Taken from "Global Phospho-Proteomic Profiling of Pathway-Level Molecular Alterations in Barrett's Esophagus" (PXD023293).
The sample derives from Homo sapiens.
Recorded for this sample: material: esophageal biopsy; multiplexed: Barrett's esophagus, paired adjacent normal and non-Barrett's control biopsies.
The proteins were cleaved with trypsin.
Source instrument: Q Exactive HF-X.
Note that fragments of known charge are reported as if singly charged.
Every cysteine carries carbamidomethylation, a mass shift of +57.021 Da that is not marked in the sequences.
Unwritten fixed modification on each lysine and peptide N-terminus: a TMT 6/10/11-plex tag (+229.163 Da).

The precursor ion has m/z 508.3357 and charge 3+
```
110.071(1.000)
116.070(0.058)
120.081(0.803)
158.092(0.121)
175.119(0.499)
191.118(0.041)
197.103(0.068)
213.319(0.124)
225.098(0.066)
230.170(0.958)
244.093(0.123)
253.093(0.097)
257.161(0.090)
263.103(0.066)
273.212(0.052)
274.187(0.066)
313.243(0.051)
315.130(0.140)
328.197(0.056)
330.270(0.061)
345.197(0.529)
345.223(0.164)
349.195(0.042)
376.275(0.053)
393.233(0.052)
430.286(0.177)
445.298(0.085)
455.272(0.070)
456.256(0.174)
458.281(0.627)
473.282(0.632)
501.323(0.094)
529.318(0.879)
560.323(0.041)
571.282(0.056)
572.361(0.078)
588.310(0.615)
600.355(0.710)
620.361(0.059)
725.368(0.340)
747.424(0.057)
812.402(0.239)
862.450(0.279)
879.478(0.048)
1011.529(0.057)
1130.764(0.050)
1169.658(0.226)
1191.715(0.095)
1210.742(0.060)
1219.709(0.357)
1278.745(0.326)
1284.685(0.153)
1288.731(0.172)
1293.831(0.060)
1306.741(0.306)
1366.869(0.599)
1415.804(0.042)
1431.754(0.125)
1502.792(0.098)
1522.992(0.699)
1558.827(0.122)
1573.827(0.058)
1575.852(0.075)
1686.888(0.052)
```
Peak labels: 376.275 is y1+ +K | 1130.764 is y6+ | 393.233 is b1+ +Y | 620.361 is b3+ +VQ | 1522.992 is parent+ | 230.170 is tag ion
Candidate: YVQGLKK
How sure: likely
Measured neutral mass: 1521.985 Da